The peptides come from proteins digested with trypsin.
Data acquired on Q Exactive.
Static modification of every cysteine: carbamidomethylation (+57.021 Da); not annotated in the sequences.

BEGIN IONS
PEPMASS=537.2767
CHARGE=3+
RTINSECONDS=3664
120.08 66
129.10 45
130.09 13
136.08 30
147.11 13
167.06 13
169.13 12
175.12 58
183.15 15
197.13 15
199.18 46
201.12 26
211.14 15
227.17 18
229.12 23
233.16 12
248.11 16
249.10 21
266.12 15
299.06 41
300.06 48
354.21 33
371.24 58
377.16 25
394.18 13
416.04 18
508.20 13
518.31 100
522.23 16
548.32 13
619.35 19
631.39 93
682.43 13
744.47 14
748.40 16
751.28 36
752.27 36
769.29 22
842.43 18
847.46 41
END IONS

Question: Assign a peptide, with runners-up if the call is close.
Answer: QHQMEDPLIFPVR (prob. 99%)

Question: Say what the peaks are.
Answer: imm. F (120.08), int(PV-28) (169.13), y1 (175.12), int(PL-28) (183.15), int(PV) (197.13), int(LI-28) (199.18), int(PL) (211.14), int(LI) (227.17), b2-18 (248.11), b2-17 (249.10), b2 (266.12), y3-17 (354.21), y3 (371.24), b3-17 (377.16), b3 (394.18), b4-17 (508.20), y4 (518.31), y5 (631.39), y6 (744.47), b6-18 (751.28), b6-17 (752.27), b6 (769.29)

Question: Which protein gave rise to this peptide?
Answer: G protein gamma domain-containing protein (DPMN_030537, A0A9D4M0K5), residues 44 to 56.

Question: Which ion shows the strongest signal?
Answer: The peak at m/z 518.31 belongs to y4, i.e. the last 4 residues (FPVR), charge 1+.

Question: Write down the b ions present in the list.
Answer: b2, b3 and b6.

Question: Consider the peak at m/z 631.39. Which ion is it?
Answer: That peak, m/z 631.39, is y5: the last 5 residues (IFPVR), charge 1+.